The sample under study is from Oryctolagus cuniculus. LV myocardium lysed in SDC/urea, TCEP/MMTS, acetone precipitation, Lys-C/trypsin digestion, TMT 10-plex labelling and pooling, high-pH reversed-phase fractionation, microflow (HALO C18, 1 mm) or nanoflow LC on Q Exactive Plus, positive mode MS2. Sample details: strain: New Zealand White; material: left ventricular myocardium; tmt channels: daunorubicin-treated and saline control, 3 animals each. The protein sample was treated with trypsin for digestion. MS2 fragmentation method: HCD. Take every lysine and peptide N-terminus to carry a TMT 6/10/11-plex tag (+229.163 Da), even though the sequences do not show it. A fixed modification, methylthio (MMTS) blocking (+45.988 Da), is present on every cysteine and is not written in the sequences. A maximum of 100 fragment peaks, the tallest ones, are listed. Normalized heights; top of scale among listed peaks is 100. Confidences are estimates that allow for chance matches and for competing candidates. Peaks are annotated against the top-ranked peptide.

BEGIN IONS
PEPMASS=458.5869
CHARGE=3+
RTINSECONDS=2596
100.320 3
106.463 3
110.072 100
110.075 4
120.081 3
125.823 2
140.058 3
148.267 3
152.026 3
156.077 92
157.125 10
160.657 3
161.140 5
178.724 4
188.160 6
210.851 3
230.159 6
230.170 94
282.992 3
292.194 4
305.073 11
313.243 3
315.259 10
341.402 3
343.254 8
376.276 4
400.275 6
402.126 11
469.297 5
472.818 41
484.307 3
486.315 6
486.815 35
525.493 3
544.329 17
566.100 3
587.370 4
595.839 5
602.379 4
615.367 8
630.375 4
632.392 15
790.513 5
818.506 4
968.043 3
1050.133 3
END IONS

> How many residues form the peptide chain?
Length: 9 residues.

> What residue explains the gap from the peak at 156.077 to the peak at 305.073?
The separation is 148.996, consistent with cysteine (C) with methylthio (MMTS) blocking at residue mass 148.997.

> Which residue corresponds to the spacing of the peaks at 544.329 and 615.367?
The interval measures 71.038 and matches alanine (A), residue mass 71.037.

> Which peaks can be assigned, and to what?
156.077	y1 +H
305.073	y2 +C
402.126	y3 +P
343.254	b1 +L
400.275	b2 +G
544.329	b4 +SG
615.367	b5 +A
486.815	b6++ +K
469.297	b3-H2O
315.259	a1
587.370	a5
110.072	immonium H
230.170	cleaved tag

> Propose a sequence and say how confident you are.
LGSGAKPCH [very high, 99%]

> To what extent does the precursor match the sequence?
Taking 458.5860 as the calculated m/z, the error equals +2.0 ppm.